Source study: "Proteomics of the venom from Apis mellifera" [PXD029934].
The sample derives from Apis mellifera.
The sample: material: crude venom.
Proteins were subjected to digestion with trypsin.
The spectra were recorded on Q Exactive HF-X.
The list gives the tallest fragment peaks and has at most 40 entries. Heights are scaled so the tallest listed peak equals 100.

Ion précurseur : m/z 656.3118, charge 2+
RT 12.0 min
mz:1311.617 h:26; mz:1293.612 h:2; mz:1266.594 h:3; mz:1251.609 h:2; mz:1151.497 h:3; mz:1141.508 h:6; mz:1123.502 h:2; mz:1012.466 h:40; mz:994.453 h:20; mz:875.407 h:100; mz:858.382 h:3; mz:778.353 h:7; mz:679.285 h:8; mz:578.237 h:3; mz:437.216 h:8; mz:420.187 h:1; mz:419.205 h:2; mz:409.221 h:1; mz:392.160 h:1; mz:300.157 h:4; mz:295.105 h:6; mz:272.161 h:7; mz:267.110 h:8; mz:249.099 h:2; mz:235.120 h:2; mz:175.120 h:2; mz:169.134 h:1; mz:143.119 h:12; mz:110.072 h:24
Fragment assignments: 175.12 = y1; 578.24 = y5; 679.29 = y6; 778.35 = y7; 875.41 = y8; 1012.47 = y9; 1141.51 = y10; 300.16 = b2; 437.22 = b3; 858.38 = y8-NH3; 994.45 = y9-H2O; 1123.50 = y10-H2O; 419.21 = b3-H2O; 143.12 = a1; 272.16 = a2; 409.22 = a3; 1311.62 = p; 235.12 = int. HP; 249.10 = int. EH-H2O; 267.11 = int. EH; 110.07 = immonium H
Proposed sequence: (+57.02)-LEHPVTGC(+57.02)GER
Estimated confidence: probable, 85%
Mods: carbamidomethylation on the N-terminus and carbamidomethylation on C8; Calculated mass: 1310.6037 Da; Explained intensity: 94%; Backbone bonds with an ion: 7 of 10; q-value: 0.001; Neutral mass: 1310.609 Da